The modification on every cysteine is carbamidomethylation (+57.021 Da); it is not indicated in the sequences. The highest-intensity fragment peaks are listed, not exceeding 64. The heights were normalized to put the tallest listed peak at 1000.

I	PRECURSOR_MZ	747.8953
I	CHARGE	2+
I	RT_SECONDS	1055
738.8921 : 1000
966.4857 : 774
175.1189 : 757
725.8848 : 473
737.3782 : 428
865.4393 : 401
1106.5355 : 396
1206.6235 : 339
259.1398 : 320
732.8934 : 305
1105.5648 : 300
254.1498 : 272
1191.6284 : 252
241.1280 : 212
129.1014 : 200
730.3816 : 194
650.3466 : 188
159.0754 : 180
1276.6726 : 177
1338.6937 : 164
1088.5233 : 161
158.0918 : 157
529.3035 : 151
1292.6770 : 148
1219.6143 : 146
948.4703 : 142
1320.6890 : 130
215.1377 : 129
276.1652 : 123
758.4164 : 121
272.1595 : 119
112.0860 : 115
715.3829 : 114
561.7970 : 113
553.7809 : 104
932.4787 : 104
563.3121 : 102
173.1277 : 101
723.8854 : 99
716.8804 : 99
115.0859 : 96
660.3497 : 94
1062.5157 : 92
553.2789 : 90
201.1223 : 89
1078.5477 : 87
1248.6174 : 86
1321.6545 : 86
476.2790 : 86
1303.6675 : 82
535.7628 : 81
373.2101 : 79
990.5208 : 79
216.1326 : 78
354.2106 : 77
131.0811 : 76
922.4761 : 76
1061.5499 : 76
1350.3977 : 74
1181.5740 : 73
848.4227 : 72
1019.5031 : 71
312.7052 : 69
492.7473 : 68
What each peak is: 175.1189 y1, 276.1652 y2, 476.2790 y4, 563.3121 y5, 650.3466 y6, 737.3782 y7, 865.4393 y8, 966.4857 y9, 561.7970 y10^2, 159.0754 b2, 272.1595 b3, 373.2101 b4, 529.3035 b5, 758.4164 b7, 932.4787 b9, 1019.5031 b10, 1106.5355 b11, 553.7809 b11^2, 1219.6143 b12, 1320.6890 b13, 158.0918 y1-17, 259.1398 y2-17, 848.4227 y8-17, 948.4703 y9-18, 1105.5648 y10-17, 553.2789 y10-17^2, 1206.6235 y11-17, 660.3497 y12-17^2, 254.1498 b3-18, 1088.5233 b11-18, 1303.6675 b13-17, 131.0811 a2, 1078.5477 a11, 1191.6284 a12, 1292.6770 a13, 738.8921 precursor-18^2, 173.1277 int(SL-28), 201.1223 int(SL), 215.1377 int(LT), 112.0860 imm. R-17
Candidate: ASLTRTQSSSSLTR [99%]
Mods: none
Theoretical neutral mass: 1493.7798 Da
Error: -2.5 ppm
Matched intensity: 73%
Cleavages seen: 12 of 13

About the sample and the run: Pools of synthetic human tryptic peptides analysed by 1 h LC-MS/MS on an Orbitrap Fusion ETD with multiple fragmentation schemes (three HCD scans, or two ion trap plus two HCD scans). Sample conditions: run type: standard. The experiment used HCD for fragmentation. No biological sample was used; the peptides were synthesised.